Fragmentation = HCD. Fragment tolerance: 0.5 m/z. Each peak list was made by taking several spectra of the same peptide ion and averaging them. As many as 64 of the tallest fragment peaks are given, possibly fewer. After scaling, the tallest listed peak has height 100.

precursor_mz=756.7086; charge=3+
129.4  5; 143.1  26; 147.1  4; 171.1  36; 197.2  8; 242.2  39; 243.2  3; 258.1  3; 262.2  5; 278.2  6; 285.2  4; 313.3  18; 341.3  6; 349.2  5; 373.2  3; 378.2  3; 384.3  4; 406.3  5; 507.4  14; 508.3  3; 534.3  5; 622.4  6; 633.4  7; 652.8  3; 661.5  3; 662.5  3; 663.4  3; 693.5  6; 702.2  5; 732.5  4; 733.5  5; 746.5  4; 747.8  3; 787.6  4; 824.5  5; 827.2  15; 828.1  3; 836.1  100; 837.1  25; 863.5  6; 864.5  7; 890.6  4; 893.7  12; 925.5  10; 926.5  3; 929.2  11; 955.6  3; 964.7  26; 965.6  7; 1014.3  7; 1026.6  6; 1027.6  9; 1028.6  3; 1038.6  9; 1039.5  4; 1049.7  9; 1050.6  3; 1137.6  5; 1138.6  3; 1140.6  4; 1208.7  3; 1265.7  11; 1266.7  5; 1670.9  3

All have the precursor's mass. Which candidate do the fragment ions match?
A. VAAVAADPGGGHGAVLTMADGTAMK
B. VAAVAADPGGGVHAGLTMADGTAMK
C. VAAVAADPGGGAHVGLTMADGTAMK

A - VAAVAADPGGGHGAVLTMADGTAMK. Counting the matched b and y ions gives 25 for A, 23 for B and 21 for C.

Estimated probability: 99%
Peak annotations: 143.1 (a2), 147.1 (y1), 171.1 (b2), 242.2 (b3), 278.2 (y2), 313.3 (a4), 341.3 (b4), 349.2 (y3), 384.3 (a5), 507.4 (y5), 508.3 (y5 isotope), 622.4 (y6), 633.4 (y13²⁺), 663.4 (b16-H2O²⁺), 702.2 (y14²⁺), 787.6 (y17²⁺), 824.5 (y8), 827.2 (y18-H2O²⁺), 836.1 (y18²⁺), 893.7 (y19²⁺), 925.5 (y9), 926.5 (y9 isotope), 929.2 (y20²⁺), 955.6 (y21-H2O²⁺), 964.7 (y21²⁺), 1014.3 (y22²⁺), 1038.6 (y10), 1039.5 (y10 isotope), 1049.7 (y23²⁺), 1137.6 (y11), 1138.6 (y11 isotope), 1208.7 (y12), 1265.7 (y13), 1266.7 (y13 isotope), 1670.9 (y18)